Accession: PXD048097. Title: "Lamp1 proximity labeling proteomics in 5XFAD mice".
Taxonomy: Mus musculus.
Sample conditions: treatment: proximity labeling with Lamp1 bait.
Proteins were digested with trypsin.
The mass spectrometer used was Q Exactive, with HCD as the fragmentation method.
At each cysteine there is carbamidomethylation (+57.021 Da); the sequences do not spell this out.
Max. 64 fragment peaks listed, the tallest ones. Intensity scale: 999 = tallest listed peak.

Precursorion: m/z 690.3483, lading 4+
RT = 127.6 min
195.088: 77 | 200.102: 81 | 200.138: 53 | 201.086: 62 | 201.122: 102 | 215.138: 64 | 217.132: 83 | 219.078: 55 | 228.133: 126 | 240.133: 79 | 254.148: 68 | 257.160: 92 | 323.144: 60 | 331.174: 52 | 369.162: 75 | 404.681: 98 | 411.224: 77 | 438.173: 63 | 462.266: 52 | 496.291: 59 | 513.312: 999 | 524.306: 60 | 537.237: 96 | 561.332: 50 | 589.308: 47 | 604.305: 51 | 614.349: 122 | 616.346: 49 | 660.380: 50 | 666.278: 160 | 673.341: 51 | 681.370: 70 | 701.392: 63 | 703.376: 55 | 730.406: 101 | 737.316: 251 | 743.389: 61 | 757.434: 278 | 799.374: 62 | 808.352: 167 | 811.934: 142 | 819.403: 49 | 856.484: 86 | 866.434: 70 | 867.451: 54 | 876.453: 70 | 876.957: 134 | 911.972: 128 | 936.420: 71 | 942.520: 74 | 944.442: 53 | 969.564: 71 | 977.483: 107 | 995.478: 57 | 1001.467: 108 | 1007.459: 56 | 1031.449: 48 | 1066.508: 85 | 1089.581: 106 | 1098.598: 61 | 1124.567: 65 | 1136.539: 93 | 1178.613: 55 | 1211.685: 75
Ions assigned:
513.31: y5
257.16: y5 2+
660.38: y6 +F
757.43: y7 +P
942.52: y9 +AN
1089.58: y10 +F
616.35: y11 2+ +K[+14.0157]
730.41: y13 2+ +VE
811.93: y14 2+ +Y
876.45: y15 2+ +E
911.97: y16 2+ +A
195.09: b2 +GH
323.14: b3 +Q
438.17: b4 +D
537.24: b5 +V
666.28: b6 +E
737.32: b7 +A
369.16: b7 2+
808.35: b8 +A
404.68: b8 2+
936.42: b9 +Q
1007.46: b10 +A
944.44: b17 2+
1001.47: b18 2+ +N
496.29: y5-NH3
867.45: y15-H2O 2+
200.10: int AQ
201.09: int EA
240.13: int PAA
876.96: y15 2+ M+1
Candidates, best first: {"GHQDVEAAQAEYVEK[+14.0157]FANPFPAAVR": "probable"}
Modified residues: methylation on K15
Precursor error: +4.7 ppm
Cleavages seen: 18 of 24
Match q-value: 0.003
Protein: Propionyl-CoA carboxylase beta chain, mitochondrial (Pccb, Q99MN9)
Position in protein: 477-501
Organism: Mus musculus
Order not shown by the fragments: G1-H2, V13-E14, P21-R25